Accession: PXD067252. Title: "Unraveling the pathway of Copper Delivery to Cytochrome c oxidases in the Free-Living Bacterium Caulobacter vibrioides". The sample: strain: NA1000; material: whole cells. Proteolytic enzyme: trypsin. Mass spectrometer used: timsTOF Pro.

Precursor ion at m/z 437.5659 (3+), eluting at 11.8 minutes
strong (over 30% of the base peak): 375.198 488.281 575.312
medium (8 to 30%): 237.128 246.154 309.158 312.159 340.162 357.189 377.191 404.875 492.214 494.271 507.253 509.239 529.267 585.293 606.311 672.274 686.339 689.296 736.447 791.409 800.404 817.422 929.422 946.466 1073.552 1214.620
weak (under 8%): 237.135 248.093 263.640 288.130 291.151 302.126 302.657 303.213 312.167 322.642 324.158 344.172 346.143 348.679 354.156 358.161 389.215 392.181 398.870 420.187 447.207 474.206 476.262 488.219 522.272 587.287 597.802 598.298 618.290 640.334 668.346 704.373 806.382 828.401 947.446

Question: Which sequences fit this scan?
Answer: {"VHKENQSLEAR": "secure, 99%"}

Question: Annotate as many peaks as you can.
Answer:
b2 237.14
y2 246.15
y3-18 357.19
y3 375.20
b4-18 476.26
y4 488.28
b4 494.27
y9-17(2+) 529.27
y5 575.31
y10-17(2+) 597.80
y10(2+) 606.31
y6-17 686.34
y7-17 800.40
b7-17 806.38
y7 817.42
y8-17 929.42
y8 946.47

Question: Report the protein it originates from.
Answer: diguanylate cyclase (dgcB, A0A0H3CAN8), residues 148 to 158.